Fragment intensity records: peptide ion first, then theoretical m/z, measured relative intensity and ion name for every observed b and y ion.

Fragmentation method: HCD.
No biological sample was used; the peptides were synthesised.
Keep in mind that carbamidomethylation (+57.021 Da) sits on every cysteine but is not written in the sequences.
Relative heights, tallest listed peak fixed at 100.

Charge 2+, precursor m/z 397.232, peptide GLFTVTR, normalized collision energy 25
171.113 19 b2
175.119 4 y1
276.167 8 y2
312.179 16 y5²⁺
318.181 3 b3
375.235 32 y3
419.229 2 b4
476.283 66 y4
623.351 100 y5

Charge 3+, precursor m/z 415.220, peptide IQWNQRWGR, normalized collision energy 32
175.119 33 y1
232.140 8 y2
242.150 7 b2
287.664 2 y4²⁺
351.693 2 y5²⁺
408.715 13 y6²⁺
418.220 13 y3
501.754 100 y7²⁺
565.784 68 y8²⁺
702.379 2 y5
816.422 1 y6

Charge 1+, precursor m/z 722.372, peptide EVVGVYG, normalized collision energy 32
229.118 60 b2
239.103 55 y2
328.187 16 b3
385.208 100 b4
484.277 22 b5
494.261 8 y5

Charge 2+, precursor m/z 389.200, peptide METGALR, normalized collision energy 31
175.119 24 y1
261.090 20 b2
288.203 6 y2
359.240 4 y3
416.262 28 y4
517.309 100 y5
646.352 48 y6

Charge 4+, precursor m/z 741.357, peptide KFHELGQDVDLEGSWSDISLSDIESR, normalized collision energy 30
175.119 3 y1
262.151 15 y2
276.171 2 b2
391.194 12 y3
410.214 2 y7²⁺
413.230 3 b3
478.235 9 b8²⁺
504.278 21 y4
510.272 2 y9²⁺
527.769 7 b9²⁺
542.272 4 b4
585.283 15 b10²⁺
619.305 31 y5
641.825 11 b11²⁺
655.356 5 b5
686.325 2 b18³⁺
706.337 100 y6
712.378 2 b6
715.336 2 b19³⁺
734.857 11 b13²⁺
778.373 25 b14²⁺
819.421 31 y7
840.436 5 b7
871.413 7 b15²⁺
897.431 2 y16²⁺
906.453 73 y8
914.929 5 b16²⁺
954.945 2 y17²⁺
955.463 6 b8
972.442 38 b17²⁺
1019.537 6 y9
1028.984 3 b18²⁺
1054.532 7 b9
1072.500 6 b19²⁺
1134.564 5 y10
1169.559 7 b10
1221.596 6 y11
1230.072 2 b22²⁺
1282.643 4 b11
1411.685 4 b12
1555.739 2 b14

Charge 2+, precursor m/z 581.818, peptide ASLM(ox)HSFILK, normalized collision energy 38
147.113 100 y1
159.076 16 b2
260.197 57 y2
272.160 10 b3
372.724 15 y6²⁺
373.281 10 y3
419.196 6 b4
446.241 10 y7²⁺
520.349 15 y4
546.299 4 y9²⁺
556.255 11 b5
607.381 32 y5
643.287 23 b6
744.440 36 y6
790.355 26 b7
891.476 7 y7
903.439 10 b8

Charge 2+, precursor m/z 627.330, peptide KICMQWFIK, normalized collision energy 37
147.113 100 y1
242.186 29 b2
260.197 57 y2
402.217 11 b3
407.265 40 y3
593.345 40 y4
661.316 43 b5
721.403 17 y5
847.395 40 b6
852.444 26 y6
994.464 23 b7
1012.474 63 y7
1107.548 9 b8
1125.558 26 y8

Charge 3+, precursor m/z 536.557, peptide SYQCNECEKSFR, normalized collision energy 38
175.119 37 y1
251.103 23 b2
269.161 2 y4²⁺
322.187 27 y2
379.161 3 b3
409.219 100 y3
413.697 23 y6²⁺
478.219 12 y7²⁺
535.240 22 y8²⁺
537.314 53 y4
615.255 35 y9²⁺
666.357 33 y5
679.285 4 y10²⁺
826.388 47 y6
955.430 23 y7
1069.473 25 y8
1229.504 6 y9

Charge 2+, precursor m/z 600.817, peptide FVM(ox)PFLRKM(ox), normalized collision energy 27
166.053 12 y1
247.144 50 b2
294.148 2 y2
394.180 31 b3
404.231 8 y6²⁺
450.249 4 y3
477.749 57 y7²⁺
527.283 7 y8²⁺
563.333 3 y4
710.402 3 y5
807.455 100 y6

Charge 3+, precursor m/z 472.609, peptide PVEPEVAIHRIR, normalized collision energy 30
175.119 12 y1
197.128 22 b2
288.203 3 y2
326.171 12 b3
383.246 2 y6²⁺
432.780 10 y7²⁺
497.301 3 y8²⁺
545.828 100 y9²⁺
581.363 2 y4
610.349 78 y10²⁺
659.883 49 y11²⁺
765.484 1 y6

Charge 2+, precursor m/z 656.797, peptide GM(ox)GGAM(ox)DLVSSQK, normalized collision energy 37
147.113 17 y1
205.064 32 b2
262.086 9 b3
275.171 15 y2
319.107 4 b4
362.203 31 y3
390.144 3 b5
449.235 100 y4
462.229 4 y8²⁺
537.180 1 b6
548.304 42 y5
652.207 2 b7
661.388 25 y6
765.291 2 b8
776.415 33 y7
923.450 13 y8
994.487 4 y9
1051.509 6 y10
1108.530 19 y11

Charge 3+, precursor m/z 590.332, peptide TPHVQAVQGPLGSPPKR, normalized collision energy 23
199.108 8 b2
249.163 8 y4²⁺
292.679 8 y5²⁺
321.190 8 y6²⁺
336.167 8 b3
426.259 75 y8²⁺
431.233 8 b8²⁺
435.235 8 b4
454.769 75 y9²⁺
459.743 25 b9²⁺
497.319 58 y4
508.270 25 b10²⁺
518.799 25 y10²⁺
564.812 17 b11²⁺
593.322 17 b12²⁺
603.851 8 y12²⁺
634.331 17 b6
636.838 17 b13²⁺
641.373 100 y6
667.881 42 y13²⁺
717.415 25 y14²⁺
733.399 33 b7
754.457 17 y7
785.944 33 y15²⁺
851.510 25 y8
861.458 33 b8
908.531 42 y9
918.479 50 b9

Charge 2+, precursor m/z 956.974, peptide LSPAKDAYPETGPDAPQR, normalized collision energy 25
369.213 5 b4
400.230 7 y3
471.267 26 y4
497.308 2 b5
612.335 7 b6
683.372 12 b7
740.369 5 y7
772.871 12 y14²⁺
841.416 5 y8
846.436 40 b8
856.916 100 y16²⁺
900.432 14 y17²⁺
1067.512 84 y10
1173.579 2 b11
1230.575 19 y11
1301.612 12 y12
1416.639 23 y13
1442.680 16 b14
1513.717 2 b15
1544.734 2 y14